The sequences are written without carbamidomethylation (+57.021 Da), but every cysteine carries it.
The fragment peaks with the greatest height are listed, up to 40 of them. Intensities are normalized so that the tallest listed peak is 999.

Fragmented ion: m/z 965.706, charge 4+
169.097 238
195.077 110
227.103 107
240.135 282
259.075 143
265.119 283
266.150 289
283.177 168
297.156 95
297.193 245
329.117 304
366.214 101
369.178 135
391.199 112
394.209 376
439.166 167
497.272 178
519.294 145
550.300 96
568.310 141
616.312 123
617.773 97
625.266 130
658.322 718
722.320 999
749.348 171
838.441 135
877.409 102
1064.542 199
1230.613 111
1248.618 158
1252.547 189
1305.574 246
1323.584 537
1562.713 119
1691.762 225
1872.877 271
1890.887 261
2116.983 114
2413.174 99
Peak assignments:
internal AP: 169.097
b2-NH3: 227.103
internal APA: 240.135
y2-CH4SO: 265.119
internal PPA: 266.150
internal PAQ: 297.156
internal KAP: 297.193
y2: 329.117
internal PAAE: 369.178
b3: 391.199
internal PPAQ: 394.209
y3-H2O: 439.166
internal PAAEK: 497.272
b4: 519.294
internal PAAEKA: 568.310
b5-H2O: 616.312
b13-H2O 2+: 617.773
y5: 625.266
y6-CH4SO: 658.322
y6: 722.320
b6: 749.348
b8: 877.409
b13: 1252.547
b14-H2O: 1305.574
b14: 1323.584
b17: 1562.713
b18: 1691.762
y18: 1872.877
b20: 1890.887
b22: 2116.983
b25: 2413.174
Shortlist: {"KDFKDDGASSGGSAPAAEKAPEPAKPAASSQPSPPAQM[Oxidation]Y": "90%"}
Modifications: oxidation on M38
Intensity explained: 86%
Bonds covered: 15 of 38
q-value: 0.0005
Organism: Caenorhabditis elegans
Precursor neutral mass: 3858.795 Da

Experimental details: Species of origin: Caenorhabditis elegans. Experimental condition: strain: syp-4::ha(ie29); gfp::cosa-1(meIs8); genotype: HA-tagged SYP-4, GFP-tagged COSA-1; material: meiotic nuclei from germline; time: young adult (48 hours after L1); medium: peptone-enriched nematode growth medium with E. coli OP50; treatment: bait: anti-HA antibody (SYP-4::HA); extract: anti-HA immunoprecipitation, in-gel digestion. The protease used was chymotrypsin.